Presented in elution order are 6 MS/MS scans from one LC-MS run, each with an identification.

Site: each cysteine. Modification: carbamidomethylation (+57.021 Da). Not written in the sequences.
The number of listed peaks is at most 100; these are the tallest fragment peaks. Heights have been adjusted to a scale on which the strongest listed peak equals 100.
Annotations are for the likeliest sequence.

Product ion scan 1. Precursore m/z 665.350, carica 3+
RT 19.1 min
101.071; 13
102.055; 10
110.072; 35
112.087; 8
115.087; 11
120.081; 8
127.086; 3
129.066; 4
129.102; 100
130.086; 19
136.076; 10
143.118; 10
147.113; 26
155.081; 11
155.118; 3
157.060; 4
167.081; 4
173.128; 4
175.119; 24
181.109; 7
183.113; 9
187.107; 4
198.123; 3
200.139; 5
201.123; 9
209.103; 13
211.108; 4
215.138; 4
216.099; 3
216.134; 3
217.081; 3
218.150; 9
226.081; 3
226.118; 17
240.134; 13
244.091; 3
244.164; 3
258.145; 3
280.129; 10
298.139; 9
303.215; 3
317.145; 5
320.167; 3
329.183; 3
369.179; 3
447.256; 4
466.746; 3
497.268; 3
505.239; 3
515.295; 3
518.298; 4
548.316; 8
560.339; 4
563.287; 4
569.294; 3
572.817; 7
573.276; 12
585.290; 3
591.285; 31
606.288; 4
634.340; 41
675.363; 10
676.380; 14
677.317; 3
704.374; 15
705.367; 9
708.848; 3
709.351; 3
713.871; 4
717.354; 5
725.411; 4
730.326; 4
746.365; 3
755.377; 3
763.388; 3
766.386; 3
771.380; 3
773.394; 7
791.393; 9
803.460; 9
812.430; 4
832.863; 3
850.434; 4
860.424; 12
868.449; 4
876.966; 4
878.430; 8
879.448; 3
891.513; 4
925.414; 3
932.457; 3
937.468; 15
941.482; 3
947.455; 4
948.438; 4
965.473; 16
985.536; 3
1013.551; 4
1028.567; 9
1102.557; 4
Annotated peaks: 101.071 is immonium Q; 112.087 is immonium R-NH3; 129.102 is y1-H2O+; 130.086 is y1-NH3+; 136.076 is immonium Y; 147.113 is y1+; 200.139 is y2-H2O+; 201.123 is y2-NH3+; 218.150 is y2+; 320.167 is b2+; 329.183 is y3-NH3+; 447.256 is y4+; 560.339 is y5+; 573.276 is b5-H2O+; 591.285 is b5+; 675.363 is y6+; 676.380 is a6+; 704.374 is b6+; 708.848 is b13-NH3++; 709.351 is b13-NH3++ isotope; 717.354 is b13++; 773.394 is b7-H2O+; 791.393 is b7+; 803.460 is y7+; 850.434 is a8+; 860.424 is b8-H2O+; 878.430 is b8+; 879.448 is b16-H2O++; 937.468 is a9+; 947.455 is b9-H2O+; 948.438 is b9-NH3+; 965.473 is b9+; 1028.567 is y9+
Candidate sequences: {"RYPSSISSSPQKDLTQAK isolated at M+1": "fairly high, 90%"}
Share of listed intensity explained: 49%

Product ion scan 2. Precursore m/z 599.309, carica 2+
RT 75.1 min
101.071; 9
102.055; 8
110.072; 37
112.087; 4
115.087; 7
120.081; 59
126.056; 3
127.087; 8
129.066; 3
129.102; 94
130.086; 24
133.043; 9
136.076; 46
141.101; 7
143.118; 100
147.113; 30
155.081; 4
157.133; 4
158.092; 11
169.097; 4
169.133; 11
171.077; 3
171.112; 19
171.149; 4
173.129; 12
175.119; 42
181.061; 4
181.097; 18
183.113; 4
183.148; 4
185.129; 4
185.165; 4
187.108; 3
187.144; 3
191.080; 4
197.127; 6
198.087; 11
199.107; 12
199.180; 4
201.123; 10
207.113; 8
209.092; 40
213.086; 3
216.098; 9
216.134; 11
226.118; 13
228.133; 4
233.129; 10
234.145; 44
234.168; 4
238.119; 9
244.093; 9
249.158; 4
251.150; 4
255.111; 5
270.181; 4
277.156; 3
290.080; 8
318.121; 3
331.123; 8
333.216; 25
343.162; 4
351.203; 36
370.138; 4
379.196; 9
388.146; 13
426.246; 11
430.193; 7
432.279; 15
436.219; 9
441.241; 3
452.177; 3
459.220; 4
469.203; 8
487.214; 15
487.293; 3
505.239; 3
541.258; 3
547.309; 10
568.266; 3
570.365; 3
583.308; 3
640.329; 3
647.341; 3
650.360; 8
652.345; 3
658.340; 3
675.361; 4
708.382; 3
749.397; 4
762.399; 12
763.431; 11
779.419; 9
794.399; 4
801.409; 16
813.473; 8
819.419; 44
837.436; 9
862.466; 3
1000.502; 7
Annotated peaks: 101.071 is immonium Q; 129.102 is y1-H2O+; 130.086 is y1-NH3+; 147.113 is y1+; 181.097 is a2+; 191.080 is b2-H2O+; 209.092 is b2+; 216.134 is y2-H2O+; 228.133 is GLG internal; 234.145 is y2+; 238.119 is a3+; 331.123 is SQD internal; 333.216 is y3+; 343.162 is QDV internal; 351.203 is a4+; 379.196 is b4+; 388.146 is GSQD internal; 430.193 is SQDV internal; 432.279 is y4+; 436.219 is b5+; 505.239 is b6-H2O+; 547.309 is y5+; 658.340 is y6-NH3+; 675.361 is y6+; 762.399 is y7+; 801.409 is y8-H2O+; 819.419 is y8+
Candidate sequences: {"[-17.0265]-QPGLGSQDVVSK": "high, 99%"}
Share of listed intensity explained: 42%

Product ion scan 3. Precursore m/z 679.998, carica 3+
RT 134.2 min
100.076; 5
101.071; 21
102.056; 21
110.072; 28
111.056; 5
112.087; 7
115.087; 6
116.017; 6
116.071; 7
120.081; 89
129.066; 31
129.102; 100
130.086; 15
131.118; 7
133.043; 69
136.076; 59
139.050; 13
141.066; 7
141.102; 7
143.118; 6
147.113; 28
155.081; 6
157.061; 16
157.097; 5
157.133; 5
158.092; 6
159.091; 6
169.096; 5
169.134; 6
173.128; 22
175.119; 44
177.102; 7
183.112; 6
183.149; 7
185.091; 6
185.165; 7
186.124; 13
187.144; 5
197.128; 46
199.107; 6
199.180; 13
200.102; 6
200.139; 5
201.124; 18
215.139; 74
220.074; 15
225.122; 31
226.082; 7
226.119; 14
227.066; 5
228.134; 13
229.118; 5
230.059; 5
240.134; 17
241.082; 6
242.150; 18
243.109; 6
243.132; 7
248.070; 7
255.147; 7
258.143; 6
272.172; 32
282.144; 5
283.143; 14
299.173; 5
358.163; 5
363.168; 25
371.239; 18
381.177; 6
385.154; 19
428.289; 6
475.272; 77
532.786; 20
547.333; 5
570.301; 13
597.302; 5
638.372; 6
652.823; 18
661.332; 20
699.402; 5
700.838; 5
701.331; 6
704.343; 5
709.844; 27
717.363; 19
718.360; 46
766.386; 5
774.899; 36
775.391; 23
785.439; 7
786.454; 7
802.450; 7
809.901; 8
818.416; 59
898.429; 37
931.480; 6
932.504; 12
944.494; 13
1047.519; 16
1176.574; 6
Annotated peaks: 101.071 is immonium Q; 102.056 is a1+; 112.087 is immonium R-NH3; 120.081 is immonium F; 133.043 is immonium C(cam); 158.092 is y1-NH3+; 169.134 is VP-CO internal; 173.128 is SL-CO internal; 175.119 is y1+; 183.112 is SL-H2O internal; 186.124 is y3++; 197.128 is VP internal; 200.139 is LN-CO internal; 201.124 is SL internal; 215.139 is a2+; 220.074 is CS-CO internal; 225.122 is b2-H2O+; 228.134 is LN internal; 230.059 is CS-H2O internal; 243.109 is NQ internal; 243.132 is b2+; 248.070 is CS internal; 255.147 is y2-NH3+; 272.172 is y2+; 371.239 is y3+; 385.154 is b3-H2O+; 475.272 is y7++; 532.786 is y8++; 597.302 is y9++; 638.372 is y5-NH3+; 652.823 is y10-NH3++; 661.332 is y10++; 709.844 is y11-NH3++; 718.360 is y11++; 766.386 is y12-NH3++; 774.899 is y12++; 785.439 is y6-NH3+; 809.901 is y13-NH3++; 818.416 is y13++; 898.429 is y14++; 932.504 is y7-NH3+; 1176.574 is y9-NH3+
Candidate sequences: {"ELCSLNQEDFFQRVPR": "high, 99%"}
Share of listed intensity explained: 58%

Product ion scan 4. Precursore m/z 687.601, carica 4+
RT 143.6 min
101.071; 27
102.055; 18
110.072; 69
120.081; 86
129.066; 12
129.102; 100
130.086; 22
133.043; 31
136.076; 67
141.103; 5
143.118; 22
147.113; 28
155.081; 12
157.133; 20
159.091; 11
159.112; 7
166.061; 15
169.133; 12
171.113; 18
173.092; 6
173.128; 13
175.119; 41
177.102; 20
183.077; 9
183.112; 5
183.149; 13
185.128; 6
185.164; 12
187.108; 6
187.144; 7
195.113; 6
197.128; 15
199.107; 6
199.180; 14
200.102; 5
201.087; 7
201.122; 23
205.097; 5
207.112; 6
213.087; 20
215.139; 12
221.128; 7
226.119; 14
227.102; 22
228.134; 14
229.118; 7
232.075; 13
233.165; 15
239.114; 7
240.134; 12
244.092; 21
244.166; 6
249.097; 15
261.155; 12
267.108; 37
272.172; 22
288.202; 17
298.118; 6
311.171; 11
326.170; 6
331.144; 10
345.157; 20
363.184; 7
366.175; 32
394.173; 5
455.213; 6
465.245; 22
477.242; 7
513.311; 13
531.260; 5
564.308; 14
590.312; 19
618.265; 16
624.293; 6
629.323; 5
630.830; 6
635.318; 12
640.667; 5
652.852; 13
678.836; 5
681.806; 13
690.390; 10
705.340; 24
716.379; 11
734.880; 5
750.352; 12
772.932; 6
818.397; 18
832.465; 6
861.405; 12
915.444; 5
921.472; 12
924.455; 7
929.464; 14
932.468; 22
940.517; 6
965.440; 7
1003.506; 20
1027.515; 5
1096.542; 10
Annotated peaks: 101.071 is immonium Q; 102.055 is a1+; 110.072 is immonium H; 129.102 is y1-H2O+; 130.086 is y1-NH3+; 147.113 is y1+; 173.092 is y3-H2O++; 239.114 is a2+; 249.097 is b2-H2O+; 267.108 is b2+; 363.184 is y3+; 366.175 is b3+; 455.213 is DPEL internal; 465.245 is b4+; 564.308 is b5+; 590.312 is y5+; 630.830 is b11++; 705.340 is y6+; 915.444 is y8-NH3+; 921.472 is b8+; 932.468 is y8+; 1003.506 is y9+
Candidate sequences: {"[+42.0106]-SHVVVKNDPELDQQLANLDLNSEK": "high, 99%"}
Share of listed intensity explained: 33%

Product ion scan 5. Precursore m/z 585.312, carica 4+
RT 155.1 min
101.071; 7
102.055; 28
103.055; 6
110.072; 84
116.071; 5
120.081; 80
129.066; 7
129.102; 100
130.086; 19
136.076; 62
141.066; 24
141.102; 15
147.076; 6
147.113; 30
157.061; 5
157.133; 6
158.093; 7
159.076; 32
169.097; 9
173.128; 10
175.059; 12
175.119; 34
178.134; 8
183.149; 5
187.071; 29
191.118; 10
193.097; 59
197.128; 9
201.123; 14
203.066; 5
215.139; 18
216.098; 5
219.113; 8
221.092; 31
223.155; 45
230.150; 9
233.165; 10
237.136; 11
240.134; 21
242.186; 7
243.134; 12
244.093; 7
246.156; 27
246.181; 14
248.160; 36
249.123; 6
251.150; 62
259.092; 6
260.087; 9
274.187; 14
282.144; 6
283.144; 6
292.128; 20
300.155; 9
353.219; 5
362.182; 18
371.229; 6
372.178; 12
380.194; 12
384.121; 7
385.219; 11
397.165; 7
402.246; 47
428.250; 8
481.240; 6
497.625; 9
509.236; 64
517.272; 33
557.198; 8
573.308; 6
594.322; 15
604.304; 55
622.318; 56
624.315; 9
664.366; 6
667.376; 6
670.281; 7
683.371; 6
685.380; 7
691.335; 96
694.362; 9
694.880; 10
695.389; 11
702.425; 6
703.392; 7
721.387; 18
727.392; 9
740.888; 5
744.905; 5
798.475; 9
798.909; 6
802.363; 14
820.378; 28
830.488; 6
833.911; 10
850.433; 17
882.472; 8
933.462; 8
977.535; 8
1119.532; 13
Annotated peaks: 101.071 is immonium Q; 102.055 is immonium E; 110.072 is immonium H; 158.093 is y1-NH3+; 159.076 is GE-CO internal; 175.119 is y1+; 187.071 is GE internal; 203.066 is SD internal; 215.139 is LE-CO internal; 216.098 is DQ-CO internal; 223.155 is a2+; 242.186 is KL internal; 243.134 is LE internal; 244.093 is DQ internal; 251.150 is b2+; 259.092 is EE internal; 274.187 is y2+; 282.144 is GEL-H2O internal; 300.155 is GEL internal; 353.219 is EKL-H2O internal; 362.182 is b3-H2O+; 371.229 is EKL internal; 372.178 is LEE internal; 380.194 is b3+; 385.219 is y3-NH3+; 402.246 is y3+; 428.250 is LKGE internal; 481.240 is a4+; 509.236 is b4+; 517.272 is y4+; 594.322 is a5+; 604.304 is y5+; 622.318 is b5+; 624.315 is y11++; 691.335 is y6+; 694.880 is b12-NH3++; 703.392 is b12++; 721.387 is b6+; 744.905 is y13++; 802.363 is y7-H2O+; 820.378 is y7+; 850.433 is b7+; 933.462 is y8+; 1119.532 is y10+
Candidate sequences: {"HLEEIVEKLKGELESSDQVR": "high, 99%"}
Share of listed intensity explained: 53%

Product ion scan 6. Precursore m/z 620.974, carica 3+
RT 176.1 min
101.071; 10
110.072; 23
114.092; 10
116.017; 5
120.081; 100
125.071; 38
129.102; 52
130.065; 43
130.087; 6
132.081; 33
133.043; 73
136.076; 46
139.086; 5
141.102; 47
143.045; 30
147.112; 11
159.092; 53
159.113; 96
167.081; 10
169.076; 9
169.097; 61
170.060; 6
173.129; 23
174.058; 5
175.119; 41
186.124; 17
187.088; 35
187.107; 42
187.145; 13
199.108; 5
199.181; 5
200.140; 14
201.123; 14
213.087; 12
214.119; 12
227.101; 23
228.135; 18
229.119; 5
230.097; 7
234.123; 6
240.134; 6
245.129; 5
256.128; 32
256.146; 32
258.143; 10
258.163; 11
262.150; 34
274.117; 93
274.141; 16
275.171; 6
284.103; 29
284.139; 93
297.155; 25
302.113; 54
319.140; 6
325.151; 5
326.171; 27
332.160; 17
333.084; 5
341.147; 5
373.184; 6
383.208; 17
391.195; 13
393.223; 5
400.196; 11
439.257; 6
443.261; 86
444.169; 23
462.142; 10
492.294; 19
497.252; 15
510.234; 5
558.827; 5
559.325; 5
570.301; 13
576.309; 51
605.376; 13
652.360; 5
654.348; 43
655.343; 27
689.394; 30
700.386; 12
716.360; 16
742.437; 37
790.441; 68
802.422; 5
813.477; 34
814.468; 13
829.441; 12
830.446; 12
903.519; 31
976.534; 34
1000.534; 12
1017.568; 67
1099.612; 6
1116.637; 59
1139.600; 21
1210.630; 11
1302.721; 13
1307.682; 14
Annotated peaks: 133.043 is immonium C(cam); 159.092 is immonium W; 175.119 is y1+; 262.150 is y2+; 274.117 is a2+; 284.103 is b2-H2O+; 302.113 is b2+; 373.184 is y3-H2O+; 383.208 is PWV internal; 391.195 is y3+; 400.196 is WVN internal; 443.261 is y8-H2O++; 444.169 is WCP internal; 462.142 is b3+; 497.252 is PWVN internal; 558.827 is y10++; 559.325 is y10++ isotope; 576.309 is y5+; 689.394 is y6+; 700.386 is y12++; 790.441 is y7+; 903.519 is y8+; 1000.534 is y9-NH3+; 1017.568 is y9+; 1099.612 is y10-NH3+; 1116.637 is y10+; 1302.721 is y11+
Candidate sequences: {"DWCPWVNITLGKESR": "high, 99%"}
Share of listed intensity explained: 37%

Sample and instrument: Sampled organism(s): Homo sapiens. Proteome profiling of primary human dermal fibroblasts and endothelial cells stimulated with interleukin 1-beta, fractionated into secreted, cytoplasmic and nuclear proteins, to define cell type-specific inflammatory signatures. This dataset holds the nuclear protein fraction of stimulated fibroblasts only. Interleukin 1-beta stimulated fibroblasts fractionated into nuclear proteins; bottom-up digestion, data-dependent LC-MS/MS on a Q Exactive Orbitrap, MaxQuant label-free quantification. Digestion protease: trypsin. The peptide ions were fragmented by HCD.